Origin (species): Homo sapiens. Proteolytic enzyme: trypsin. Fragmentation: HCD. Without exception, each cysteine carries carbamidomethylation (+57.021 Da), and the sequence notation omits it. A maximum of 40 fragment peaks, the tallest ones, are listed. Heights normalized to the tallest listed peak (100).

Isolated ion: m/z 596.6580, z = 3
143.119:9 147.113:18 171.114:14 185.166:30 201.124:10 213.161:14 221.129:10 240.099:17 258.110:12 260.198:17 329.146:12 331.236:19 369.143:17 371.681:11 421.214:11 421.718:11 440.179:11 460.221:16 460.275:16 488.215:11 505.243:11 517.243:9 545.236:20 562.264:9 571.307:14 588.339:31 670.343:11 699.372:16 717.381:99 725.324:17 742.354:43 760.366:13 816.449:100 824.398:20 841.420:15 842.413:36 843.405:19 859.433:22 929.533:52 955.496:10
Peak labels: 143.119 -> a2, 147.113 -> y1, 171.114 -> b2, 185.166 -> internal VL-28, 201.124 -> internal TV, 213.161 -> internal VL, 258.110 -> internal Q[+0.9840]Q, 260.198 -> y2, 329.146 -> internal QEA, 331.236 -> y3, 460.275 -> y4, 488.215 -> b5-17, 505.243 -> b5, 545.236 -> b6-17, 562.264 -> b6, 571.307 -> y5-17, 588.339 -> y5, 699.372 -> y6-18, 717.381 -> y6, 742.354 -> b8-18, 760.366 -> b8, 816.449 -> y7, 841.420 -> b9-18, 842.413 -> b9-17, 859.433 -> b9, 929.533 -> y8, 955.496 -> b10-17
Sequence: LGGNYGPTVLVQ[+0.9840]QEALK
Match probability: 0.98
Modified residues: deamidation on Q12
Chemical formula: C80H130N20O26
Calculated mass: 1786.9465 Da
Protein match: Branched-chain-amino-acid aminotransferase, mitochondrial (BCAT2, O15382)
Location: 230-246
Taxon: Homo sapiens
Observed mass: 1786.952 Da
Residues the ladder does not order: L1-G2, G3-Y5, P7-T8